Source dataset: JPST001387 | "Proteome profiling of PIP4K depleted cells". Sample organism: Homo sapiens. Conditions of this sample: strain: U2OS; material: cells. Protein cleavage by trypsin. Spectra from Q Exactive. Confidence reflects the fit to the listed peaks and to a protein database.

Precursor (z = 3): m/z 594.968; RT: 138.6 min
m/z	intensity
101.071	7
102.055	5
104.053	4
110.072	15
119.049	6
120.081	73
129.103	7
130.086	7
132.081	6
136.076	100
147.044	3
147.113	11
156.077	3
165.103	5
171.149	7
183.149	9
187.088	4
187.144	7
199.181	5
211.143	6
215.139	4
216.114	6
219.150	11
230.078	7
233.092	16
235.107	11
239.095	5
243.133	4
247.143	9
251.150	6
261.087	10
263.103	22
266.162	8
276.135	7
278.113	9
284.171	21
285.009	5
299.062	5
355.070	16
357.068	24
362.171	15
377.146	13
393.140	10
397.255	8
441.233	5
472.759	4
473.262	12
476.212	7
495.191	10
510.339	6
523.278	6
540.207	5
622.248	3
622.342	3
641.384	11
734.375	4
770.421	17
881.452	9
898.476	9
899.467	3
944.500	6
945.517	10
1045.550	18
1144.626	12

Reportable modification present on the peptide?
Nope.

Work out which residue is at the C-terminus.
Lysine (K).

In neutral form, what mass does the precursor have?
With 1.00728 as the proton mass, (m/z − 1.00728) × 3 = 1781.882 Da.

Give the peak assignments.
147.113,y1
284.171,y2
397.255,y3
510.339,y4
641.384,y5
770.421,y6
898.476,y7
1045.550,y8
523.278,y8++
1144.626,y9
622.342,y10++
278.113,b2
393.140,b3
540.207,b4
129.103,y1-H2O
130.086,y1-NH3
266.162,y2-H2O
881.452,y7-NH3
441.233,y7-NH3++
261.087,b2-NH3
622.248,b5-NH3
219.150,int. FV-CO
230.078,int. ND
235.107,int. DF-CO
247.143,int. FV
251.150,int. LH
263.103,int. DF
276.135,int. FQ
362.171,int. DFV
377.146,int. NDF
476.212,int. NDFV
101.071,Q immonium
102.055,E immonium
104.053,M immonium
110.072,H immonium
120.081,F immonium
136.076,Y immonium

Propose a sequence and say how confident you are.
YNDFVVFQEMLLHK 99%

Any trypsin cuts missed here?
None.

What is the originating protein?
Sorting nexin-8 (SNX8, Q9Y5X2), residues 110 to 123.

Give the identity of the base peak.
Identity of m/z 136.076: Y immonium - the immonium ion of tyrosine.

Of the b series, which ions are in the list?
b2, b3 and b4.